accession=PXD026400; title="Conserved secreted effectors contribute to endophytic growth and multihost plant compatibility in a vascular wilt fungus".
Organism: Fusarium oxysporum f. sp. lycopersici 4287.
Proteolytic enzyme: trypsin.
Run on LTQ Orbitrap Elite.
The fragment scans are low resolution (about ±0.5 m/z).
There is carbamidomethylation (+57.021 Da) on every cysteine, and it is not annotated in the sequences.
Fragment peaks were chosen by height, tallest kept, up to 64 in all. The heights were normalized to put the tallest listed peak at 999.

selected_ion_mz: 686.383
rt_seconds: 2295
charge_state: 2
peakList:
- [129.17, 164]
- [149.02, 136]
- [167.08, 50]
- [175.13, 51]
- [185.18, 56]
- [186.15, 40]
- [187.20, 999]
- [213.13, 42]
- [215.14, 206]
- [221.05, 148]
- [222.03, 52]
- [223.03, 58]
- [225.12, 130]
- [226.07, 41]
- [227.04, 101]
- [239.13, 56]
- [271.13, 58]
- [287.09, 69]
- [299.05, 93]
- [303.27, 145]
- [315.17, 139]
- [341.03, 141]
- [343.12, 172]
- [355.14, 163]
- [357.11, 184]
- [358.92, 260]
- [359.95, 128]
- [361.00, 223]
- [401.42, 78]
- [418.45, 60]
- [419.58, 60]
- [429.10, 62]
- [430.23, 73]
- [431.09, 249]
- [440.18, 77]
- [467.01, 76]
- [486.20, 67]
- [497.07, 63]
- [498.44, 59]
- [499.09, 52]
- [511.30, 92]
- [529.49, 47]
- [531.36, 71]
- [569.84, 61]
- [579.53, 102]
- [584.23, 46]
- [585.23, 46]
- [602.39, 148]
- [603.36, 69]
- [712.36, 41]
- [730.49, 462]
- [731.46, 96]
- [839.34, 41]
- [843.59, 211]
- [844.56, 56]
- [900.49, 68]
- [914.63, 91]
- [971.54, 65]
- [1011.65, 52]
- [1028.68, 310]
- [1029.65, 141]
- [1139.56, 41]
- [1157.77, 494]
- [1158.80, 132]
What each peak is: no ion series assigned
First choice: unknown
Measured neutral mass: 1370.751 Da